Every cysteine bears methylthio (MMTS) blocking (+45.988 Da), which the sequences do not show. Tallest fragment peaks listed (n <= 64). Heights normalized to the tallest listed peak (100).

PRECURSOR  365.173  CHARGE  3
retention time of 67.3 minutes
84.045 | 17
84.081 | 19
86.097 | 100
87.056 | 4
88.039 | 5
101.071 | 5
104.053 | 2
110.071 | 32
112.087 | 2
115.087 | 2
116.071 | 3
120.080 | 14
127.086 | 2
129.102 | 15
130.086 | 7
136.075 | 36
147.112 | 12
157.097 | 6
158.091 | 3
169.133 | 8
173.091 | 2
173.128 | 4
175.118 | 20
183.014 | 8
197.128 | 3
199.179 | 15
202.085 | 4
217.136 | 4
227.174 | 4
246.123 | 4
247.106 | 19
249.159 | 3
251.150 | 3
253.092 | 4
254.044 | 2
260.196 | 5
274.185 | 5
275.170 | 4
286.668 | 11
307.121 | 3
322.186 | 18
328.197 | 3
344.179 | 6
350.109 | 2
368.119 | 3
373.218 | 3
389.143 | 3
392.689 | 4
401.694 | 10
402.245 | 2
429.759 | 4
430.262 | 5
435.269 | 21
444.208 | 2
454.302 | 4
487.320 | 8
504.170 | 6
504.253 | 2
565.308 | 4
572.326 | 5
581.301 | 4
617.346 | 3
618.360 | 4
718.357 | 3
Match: QYDDHLFR
Probability: 0.99
Other possibilities: none close
PTMs: none; Calculated mass: 1092.4989 Da; Protein's organism: Saccharomyces cerevisiae; Residues the ladder does not order: Q1-Y2
What each peak is:
m/z 84.045: immonium Q-NH3
m/z 86.097: immonium L/I
m/z 88.039: immonium D
m/z 101.071: a1
m/z 110.071: immonium H
m/z 112.087: immonium R-NH3
m/z 120.080: immonium F
m/z 136.075: immonium Y
m/z 158.091: y1-NH3
m/z 175.118: y1
m/z 251.150: int. HL
m/z 253.092: int. DH
m/z 286.668: y4++
m/z 322.186: y2
m/z 344.179: y5++
m/z 368.119: int. DDH
m/z 389.143: b3-H2O
m/z 392.689: y6-H2O++
m/z 401.694: y6++
m/z 435.269: y3
m/z 504.170: b4-H2O
m/z 572.326: y4

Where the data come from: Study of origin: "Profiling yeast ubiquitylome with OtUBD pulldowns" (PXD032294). The biological material was derived from Saccharomyces cerevisiae. Conditions of this sample: material: whole cell lysate, affinity pulldown eluate; medium: YPD; time: mid-exponential phase. Digested with trypsin. Instrument used: Q Exactive.